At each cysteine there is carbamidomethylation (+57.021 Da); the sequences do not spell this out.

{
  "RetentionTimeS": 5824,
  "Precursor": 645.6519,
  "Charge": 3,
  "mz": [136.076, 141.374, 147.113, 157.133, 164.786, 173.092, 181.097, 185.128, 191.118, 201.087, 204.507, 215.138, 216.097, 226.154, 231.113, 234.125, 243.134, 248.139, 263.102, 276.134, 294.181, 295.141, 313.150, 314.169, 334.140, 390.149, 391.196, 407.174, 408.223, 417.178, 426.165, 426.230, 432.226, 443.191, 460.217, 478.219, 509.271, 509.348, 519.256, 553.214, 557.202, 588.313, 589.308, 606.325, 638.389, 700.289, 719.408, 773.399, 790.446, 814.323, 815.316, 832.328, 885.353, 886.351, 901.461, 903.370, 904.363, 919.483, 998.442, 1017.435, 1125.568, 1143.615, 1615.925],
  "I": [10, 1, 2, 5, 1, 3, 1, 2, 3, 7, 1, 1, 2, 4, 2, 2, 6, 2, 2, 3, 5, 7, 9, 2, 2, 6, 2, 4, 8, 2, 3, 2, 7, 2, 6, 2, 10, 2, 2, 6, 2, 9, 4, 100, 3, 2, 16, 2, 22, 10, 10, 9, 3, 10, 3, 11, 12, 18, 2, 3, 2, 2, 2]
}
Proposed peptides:
1) QFMYFDALEALPTNFK (prob. 99%)
Formula: C92H131N19O25S; Explained intensity: 80%; Source protein: Ubiquitin-activating enzyme E1 1 (SMACR_01774, A0A8S9A3E3); Protein positions: 398-413; Taxon: Sordaria macrospora; Observed mass: 1933.934 Da
Annotation: imm Y = 136.08, y1 = 147.11, int AL-28 = 157.13, int EA-28 = 173.09, int AL = 185.13, int EA = 201.09, int LE-28 = 215.14, int TN = 216.10, int LE = 243.13, a2 = 248.14, int FD = 263.10, b2 = 276.13, y2 = 294.18, int PTN-18 = 295.14, int PTN = 313.15, int ALE = 314.17, int FDA = 334.14, b3-17 = 390.15, y3-17 = 391.20, b3 = 407.17, y3 = 408.22, int YFD = 426.17, int PTNF = 460.22, y4 = 509.27, b4-17 = 553.21, y5-18 = 588.31, y5 = 606.33, y6 = 719.41, y7 = 790.45, b6-18 = 814.32, b6 = 832.33, b7-18 = 885.35, b7-17 = 886.35, b7 = 903.37, y8 = 919.48, b8-18 = 998.44

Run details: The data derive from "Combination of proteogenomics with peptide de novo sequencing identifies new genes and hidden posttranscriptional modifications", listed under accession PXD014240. The biological material was derived from Sordaria macrospora. Experimental condition: strain: R19027 (wild type); genotype: wild type; genome: PRJNA391581; material: mycelium; time: 7 days; medium: BMM liquid medium; method: trypsin digestion, pH 8. Proteolysis: trypsin.